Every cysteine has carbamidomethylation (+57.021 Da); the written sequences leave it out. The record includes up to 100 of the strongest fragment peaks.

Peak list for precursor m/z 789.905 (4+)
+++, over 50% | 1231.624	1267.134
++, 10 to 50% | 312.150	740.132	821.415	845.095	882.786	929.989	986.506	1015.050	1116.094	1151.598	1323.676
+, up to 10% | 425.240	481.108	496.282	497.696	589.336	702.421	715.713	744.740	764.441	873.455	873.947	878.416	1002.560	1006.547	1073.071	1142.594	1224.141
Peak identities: {"589.336": "y5", "702.421": "y6", "1002.560": "y9", "873.455": "y15++", "929.989": "y16++", "1015.050": "y18++", "1116.094": "y20++", "1151.598": "y21++", "1231.624": "y22++", "821.415": "y22+++", "1267.134": "y23++", "845.095": "y23+++", "1323.676": "y24++", "882.786": "y24+++", "986.506": "y27+++", "740.132": "y27++++", "1006.547": "y18-NH3++", "1142.594": "y21-H2O++", "425.240": "int(PDVI)"}
ID: AQPDVIACASDGILTRLEEDGDKLTEALR 0.90
Elemental formula: C132H222N38O49S
Theoretical neutral mass: 3155.5769 Da
Share of listed intensity explained: 88%
Bonds covered: 12 of 28

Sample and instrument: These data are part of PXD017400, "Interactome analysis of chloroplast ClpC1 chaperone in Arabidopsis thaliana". This sample is of Arabidopsis thaliana origin. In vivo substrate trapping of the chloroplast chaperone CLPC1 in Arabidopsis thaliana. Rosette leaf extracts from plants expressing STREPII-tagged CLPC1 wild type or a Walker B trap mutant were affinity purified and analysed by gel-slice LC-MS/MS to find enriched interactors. Digestion of the proteins employed trypsin. The experiment used Q Exactive as its mass spectrometer.